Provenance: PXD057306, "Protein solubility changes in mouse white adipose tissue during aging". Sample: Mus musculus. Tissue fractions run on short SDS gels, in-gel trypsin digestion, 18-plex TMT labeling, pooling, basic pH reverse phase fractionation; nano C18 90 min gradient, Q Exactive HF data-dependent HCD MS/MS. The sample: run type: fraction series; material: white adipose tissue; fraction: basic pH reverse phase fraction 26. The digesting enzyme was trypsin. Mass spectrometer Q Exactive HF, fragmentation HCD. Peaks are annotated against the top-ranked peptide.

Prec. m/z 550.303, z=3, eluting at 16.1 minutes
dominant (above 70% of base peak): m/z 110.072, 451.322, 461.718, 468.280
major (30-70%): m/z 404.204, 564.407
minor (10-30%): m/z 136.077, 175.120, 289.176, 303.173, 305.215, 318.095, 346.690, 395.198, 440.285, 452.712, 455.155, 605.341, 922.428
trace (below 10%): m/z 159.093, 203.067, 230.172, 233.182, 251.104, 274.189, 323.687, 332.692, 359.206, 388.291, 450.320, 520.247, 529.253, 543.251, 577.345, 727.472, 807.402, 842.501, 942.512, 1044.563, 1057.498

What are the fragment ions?
| m/z | ion |
|---|---|
| 451.322 | y1 |
| 564.407 | y2 |
| 727.472 | y3 |
| 842.501 | y4 |
| 1044.563 | y6 |
| 468.280 | b1 |
| 605.341 | b2 |
| 303.173 | b2²⁺ |
| 346.690 | b3²⁺ |
| 807.402 | b4 |
| 404.204 | b4²⁺ |
| 922.428 | b5 |
| 461.718 | b5²⁺ |
| 543.251 | b6²⁺ |
| 395.198 | b4-H2O²⁺ |
| 452.712 | b5-H2O²⁺ |
| 440.285 | a1 |
| 577.345 | a2 |
| 203.067 | internal SD |
| 318.095 | internal SDD |
| 455.155 | internal HSDD |
| 110.072 | H immonium |
| 136.077 | Y immonium |
| 305.215 | intact tag |

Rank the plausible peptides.
(+304.21)-YHSDDYIK(+304.21) (very strong)